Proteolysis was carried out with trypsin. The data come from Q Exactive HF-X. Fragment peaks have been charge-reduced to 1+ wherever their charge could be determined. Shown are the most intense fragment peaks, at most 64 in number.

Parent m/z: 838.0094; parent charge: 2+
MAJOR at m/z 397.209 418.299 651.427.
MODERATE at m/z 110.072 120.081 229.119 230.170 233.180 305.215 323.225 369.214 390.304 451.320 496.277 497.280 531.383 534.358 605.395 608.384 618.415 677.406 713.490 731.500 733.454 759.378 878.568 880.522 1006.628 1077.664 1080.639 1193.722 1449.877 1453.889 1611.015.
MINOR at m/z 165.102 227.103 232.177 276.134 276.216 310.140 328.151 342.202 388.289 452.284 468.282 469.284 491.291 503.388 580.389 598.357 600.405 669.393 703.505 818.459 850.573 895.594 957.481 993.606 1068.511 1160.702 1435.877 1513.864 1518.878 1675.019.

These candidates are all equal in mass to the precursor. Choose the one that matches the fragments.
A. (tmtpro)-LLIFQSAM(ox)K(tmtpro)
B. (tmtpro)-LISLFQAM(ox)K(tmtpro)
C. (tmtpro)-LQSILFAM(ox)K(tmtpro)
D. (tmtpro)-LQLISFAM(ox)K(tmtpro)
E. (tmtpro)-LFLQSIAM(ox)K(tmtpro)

Best fit: B
Count the b and y ions that match: 7 for A, 10 for B, 6 for C, 6 for D and 6 for E.

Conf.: 99%
Marked peaks:
* 120.081 = immonium F
* 305.215 = whole tag
* 390.304 = a1+
* 418.299 = b1+
* 451.320 = y1+
* 503.388 = a2+
* 531.383 = b2+
* 534.358 = y2-CH4SO+
* 598.357 = y2+
* 600.405 = b3-H2O+
* 605.395 = y3-CH4SO+
* 618.415 = b3+
* 669.393 = y3+
* 703.505 = a4+
* 713.490 = b4-H2O+
* 731.500 = b4+
* 733.454 = y4-CH4SO+
* 850.573 = a5+
* 878.568 = b5+
* 880.522 = y5-CH4SO+
* 993.606 = y6-CH4SO+
* 1006.628 = b6+
* 1077.664 = b7+
* 1080.639 = y7-CH4SO+
* 1160.702 = b8-CH4SO+
* 1193.722 = y8-CH4SO+
* 1675.019 = p+